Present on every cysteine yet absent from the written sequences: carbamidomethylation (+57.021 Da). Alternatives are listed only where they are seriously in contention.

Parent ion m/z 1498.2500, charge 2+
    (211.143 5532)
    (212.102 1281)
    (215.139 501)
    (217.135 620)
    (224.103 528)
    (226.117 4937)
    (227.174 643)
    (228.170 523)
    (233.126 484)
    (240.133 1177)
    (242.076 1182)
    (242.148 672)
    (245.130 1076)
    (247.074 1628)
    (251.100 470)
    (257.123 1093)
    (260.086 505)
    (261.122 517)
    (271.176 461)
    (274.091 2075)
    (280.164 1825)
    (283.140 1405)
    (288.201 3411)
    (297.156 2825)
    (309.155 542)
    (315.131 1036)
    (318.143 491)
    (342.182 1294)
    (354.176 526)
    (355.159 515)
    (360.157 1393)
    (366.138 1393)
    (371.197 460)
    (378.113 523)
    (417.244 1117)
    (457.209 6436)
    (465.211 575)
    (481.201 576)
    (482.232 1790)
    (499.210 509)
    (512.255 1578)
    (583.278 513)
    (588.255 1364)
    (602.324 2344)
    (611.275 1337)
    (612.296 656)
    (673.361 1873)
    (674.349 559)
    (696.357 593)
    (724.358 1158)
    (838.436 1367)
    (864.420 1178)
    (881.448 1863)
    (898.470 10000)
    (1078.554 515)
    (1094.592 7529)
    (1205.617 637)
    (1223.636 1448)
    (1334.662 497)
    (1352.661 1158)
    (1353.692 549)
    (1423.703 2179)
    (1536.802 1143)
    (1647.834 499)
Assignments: 288.201 y2; 417.244 y3; 602.324 y5; 673.361 y6; 898.470 y8; 1094.592 y10; 1223.636 y11; 1352.661 y12; 1423.703 y13; 1536.802 y14; 227.174 b2; 271.176 y2-NH3; 881.448 y8-NH3; 1205.617 y11-H2O; 1334.662 y12-H2O; 1647.834 y15-NH3; 612.296 b7-H2O; 242.076 int GSD-H2O; 257.123 int QAG; 260.086 int GSD; 297.156 int PQA; 315.131 int GQE; 342.182 int PLM; 354.176 int PQAG; 360.157 int LMD; 378.113 int MDM; 457.209 int PLMD; 482.232 int PQAGQ; 611.275 int PQAGQE
Peptide matches:
#1 LLGSDGSPLMDMLQLAEEPVPQAGQELR at M+1 (0.90)
Modified residues: none
Calculated monoisotopic mass: 2993.4838 Da
Explained intensity: 59%
Backbone bonds with an ion: 11 of 27
Neutral mass: 2994.485 Da (M+1 peak)
Order not shown by the fragments: G3-Q14, P19-V20, P21-Q22, G24-Q25, L27-R28

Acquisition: Organism: Homo sapiens. Experimental condition: material: urinary exosomes. Proteolysis was carried out with trypsin. Spectra were acquired by HCD fragmentation.